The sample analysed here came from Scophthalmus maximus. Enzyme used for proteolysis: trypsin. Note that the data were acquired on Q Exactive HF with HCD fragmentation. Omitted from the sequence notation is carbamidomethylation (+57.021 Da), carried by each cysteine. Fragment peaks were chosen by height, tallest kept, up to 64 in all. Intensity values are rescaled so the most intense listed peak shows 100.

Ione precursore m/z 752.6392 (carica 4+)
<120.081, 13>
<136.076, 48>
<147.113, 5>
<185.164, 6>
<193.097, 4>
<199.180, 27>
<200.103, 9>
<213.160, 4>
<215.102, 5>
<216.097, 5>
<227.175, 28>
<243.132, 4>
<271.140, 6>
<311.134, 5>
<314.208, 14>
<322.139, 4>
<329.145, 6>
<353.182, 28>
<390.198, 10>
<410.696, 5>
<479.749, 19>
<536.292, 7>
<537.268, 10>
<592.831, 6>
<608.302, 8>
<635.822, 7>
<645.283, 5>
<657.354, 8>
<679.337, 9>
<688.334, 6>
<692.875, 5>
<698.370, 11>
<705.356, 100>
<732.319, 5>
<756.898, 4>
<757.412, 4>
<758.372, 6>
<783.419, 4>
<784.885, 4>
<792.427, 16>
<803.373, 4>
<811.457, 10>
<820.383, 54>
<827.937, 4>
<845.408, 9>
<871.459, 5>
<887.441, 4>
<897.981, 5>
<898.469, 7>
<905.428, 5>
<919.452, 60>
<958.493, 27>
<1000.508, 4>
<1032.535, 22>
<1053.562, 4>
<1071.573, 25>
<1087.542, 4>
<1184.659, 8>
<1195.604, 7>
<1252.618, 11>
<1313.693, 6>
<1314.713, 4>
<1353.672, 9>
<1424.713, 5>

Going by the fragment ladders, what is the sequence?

For the precursor at m/z 752.6392 in charge state 4+, the neutral mass is 3006.528 Da.

Reading from the C-terminal end, the y series starts at water plus a proton (19.018):
y1 147.113: +128.095 = K
y3 390.198: +243.085 = a gap, perhaps D + Q, or E + N, or G + W
y4 537.268: +147.070 = F
y5 608.302: +71.034 = A
y6 705.356: +97.054 = P
y7 820.383: +115.027 = D
y8 919.452: +99.069 = V
y9 1032.535: +113.083 = L/I
y10 1195.604: +163.069 = Y
y11 1252.618: +57.014 = G
y12 1353.672: +101.054 = T
y13 1424.713: +71.041 = A
Step from the last y ion to MH+: 1582.82 = a gap of unknown composition

b series read N-terminus first; origin at a proton (1.007):
b2 227.175: +226.168 = maybe L/I + L/I
b3 314.208: +87.033 = S
b 698.370: +384.162 = a gap of unknown composition
b 811.457: +113.087 = L/I
b 958.493: +147.036 = M(+15.99)
b 1071.573: +113.080 = L/I
b 1184.659: +113.086 = L/I
b 1313.693: +129.034 = E

Across the two ladders, b 1313.693 to the complement of y 1424.713: 270.14 = a gap, perhaps N + R

Sequence with mass gaps: {226.168}S{384.162}LM[Oxidation]LLE{270.14}ATGYLVDPAF{243.085}K. L is written for L/I.

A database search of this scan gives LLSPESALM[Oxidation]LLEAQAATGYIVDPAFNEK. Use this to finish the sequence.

226.168 Da is LL, whose residues add up to 226.168.
384.162 Da is PESA, whose residues add up to 384.164.
270.14 Da is AQA, whose residues add up to 270.133.
243.085 Da is NE, whose residues add up to 243.086.
Peptide mass: 3006.526 Da (calculated).

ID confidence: almost certain
Peak identities:
m/z 120.081: imm(F)
m/z 136.076: imm(Y)
m/z 147.113: y1
m/z 185.164: int. IV-28
m/z 199.180: a2
m/z 200.103: int. AQ
m/z 213.160: int. IV
m/z 215.102: int. VD
m/z 227.175: b2
m/z 243.132: int. LE
m/z 271.140: int. AQA
m/z 311.134: int. EAQ-18
m/z 314.208: b3
m/z 322.139: int. TGY
m/z 329.145: int. EAQ
m/z 353.182: y6^2
m/z 390.198: y3
m/z 410.696: y7^2
m/z 537.268: y4
m/z 608.302: y5
m/z 688.334: y6-17
m/z 698.370: b7
m/z 705.356: y6
m/z 811.457: b8
m/z 820.383: y7
m/z 919.452: y8
m/z 958.493: b9
m/z 1032.535: y9
m/z 1053.562: b10-18
m/z 1071.573: b10
m/z 1184.659: b11
m/z 1195.604: y10
m/z 1252.618: y11
m/z 1313.693: b12
m/z 1353.672: y12
m/z 1424.713: y13